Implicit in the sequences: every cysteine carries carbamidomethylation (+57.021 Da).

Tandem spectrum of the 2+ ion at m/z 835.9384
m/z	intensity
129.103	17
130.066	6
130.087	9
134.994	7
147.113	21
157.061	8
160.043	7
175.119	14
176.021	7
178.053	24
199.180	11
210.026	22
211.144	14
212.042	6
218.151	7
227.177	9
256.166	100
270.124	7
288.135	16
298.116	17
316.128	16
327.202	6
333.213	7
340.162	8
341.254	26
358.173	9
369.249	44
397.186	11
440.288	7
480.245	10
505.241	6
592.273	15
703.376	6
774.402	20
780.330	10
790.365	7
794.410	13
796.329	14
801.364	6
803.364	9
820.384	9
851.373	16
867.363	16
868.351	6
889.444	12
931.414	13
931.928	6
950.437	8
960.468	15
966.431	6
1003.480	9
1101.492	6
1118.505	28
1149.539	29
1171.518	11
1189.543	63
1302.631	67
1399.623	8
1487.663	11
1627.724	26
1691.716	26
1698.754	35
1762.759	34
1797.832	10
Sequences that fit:
1) AALILADNDAKNANEK, firm
Mods: none
Monoisotopic mass: 1669.8635 Da
Share of listed intensity explained: 41%
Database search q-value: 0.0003
Organism: Saccharomyces cerevisiae
Observed mass: 1669.862 Da
Labelled peaks:
y1-H2O	129.103
y1-NH3	130.087
y1	147.113
b3	256.166
a4	341.254
b4	369.249
y6	703.376
y7	774.402
y8	889.444
y9	1003.480
y10-NH3	1101.492
y10	1118.505
y11	1189.543
y12	1302.631

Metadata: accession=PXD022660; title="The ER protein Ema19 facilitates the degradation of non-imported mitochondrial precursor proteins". Species in the dataset: Chlamydomonas reinhardtii and Saccharomyces cerevisiae. Sample conditions: material: cell lysate; medium: full medium with 2% glucose; extract: GFP-Trap co-immunoprecipitation, on-bead tryptic digest. The enzyme used for digestion was trypsin. The measurements were made on Q Exactive HF. Peaks come from MaxQuant's processed lists, in which most multiply charged fragments are given as 1+.